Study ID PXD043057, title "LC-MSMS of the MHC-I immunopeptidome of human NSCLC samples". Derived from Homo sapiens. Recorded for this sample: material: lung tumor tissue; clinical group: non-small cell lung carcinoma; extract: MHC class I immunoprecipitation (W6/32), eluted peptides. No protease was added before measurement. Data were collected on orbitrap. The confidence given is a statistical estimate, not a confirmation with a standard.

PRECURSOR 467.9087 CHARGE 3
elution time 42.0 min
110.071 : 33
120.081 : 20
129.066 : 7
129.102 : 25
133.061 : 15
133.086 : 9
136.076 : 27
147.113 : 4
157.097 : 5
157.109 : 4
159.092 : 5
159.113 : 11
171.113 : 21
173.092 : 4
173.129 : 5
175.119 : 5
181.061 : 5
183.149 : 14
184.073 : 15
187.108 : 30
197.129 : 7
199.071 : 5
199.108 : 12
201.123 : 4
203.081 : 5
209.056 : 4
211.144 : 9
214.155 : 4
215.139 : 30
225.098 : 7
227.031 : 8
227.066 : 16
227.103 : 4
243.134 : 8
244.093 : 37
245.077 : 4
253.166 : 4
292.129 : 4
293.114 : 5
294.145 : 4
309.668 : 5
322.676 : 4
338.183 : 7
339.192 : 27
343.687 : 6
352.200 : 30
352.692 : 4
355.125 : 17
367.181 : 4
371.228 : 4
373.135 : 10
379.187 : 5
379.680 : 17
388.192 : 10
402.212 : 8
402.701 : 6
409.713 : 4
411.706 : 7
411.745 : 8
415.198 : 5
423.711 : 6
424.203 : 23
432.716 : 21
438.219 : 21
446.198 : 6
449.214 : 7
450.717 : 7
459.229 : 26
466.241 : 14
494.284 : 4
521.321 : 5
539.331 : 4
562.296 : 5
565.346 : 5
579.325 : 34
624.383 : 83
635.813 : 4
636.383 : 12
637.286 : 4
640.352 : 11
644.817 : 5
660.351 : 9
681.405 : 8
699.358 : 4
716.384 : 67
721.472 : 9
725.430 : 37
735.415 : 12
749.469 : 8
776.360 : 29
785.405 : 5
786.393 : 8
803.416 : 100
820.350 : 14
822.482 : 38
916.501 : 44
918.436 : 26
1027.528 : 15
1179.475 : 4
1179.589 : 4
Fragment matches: 466.241 y(3)+, 579.325 y(4)+, 716.384 y(5)+, 803.416 y(6)+, 402.212 y(6)++, 916.501 y(7)+, 644.817 y(10)++, 243.134 b(2)+, 292.129 y(2)-H2O+, 293.114 y(2)-NH3+, 449.214 y(3)-NH3+, 562.296 y(4)-NH3+, 699.358 y(5)-NH3+, 785.405 y(6)-H2O+, 786.393 y(6)-NH3+, 1027.528 y(8)-NH3+, 635.813 y(10)-H2O++, 215.139 a(2)+, 338.183 internal LSH, 355.125 internal EDQ-H2O, 373.135 internal EDQ, 494.284 internal SHLR, 110.071 imm(H), 136.076 imm(Y)
First choice: LEDQLSHLRQY
Confidence: 0.99
Close rivals: -
Modifications: none | Formula: C61H96N18O20 | Error: -0.4 ppm | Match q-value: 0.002 | Taxon: Homo sapiens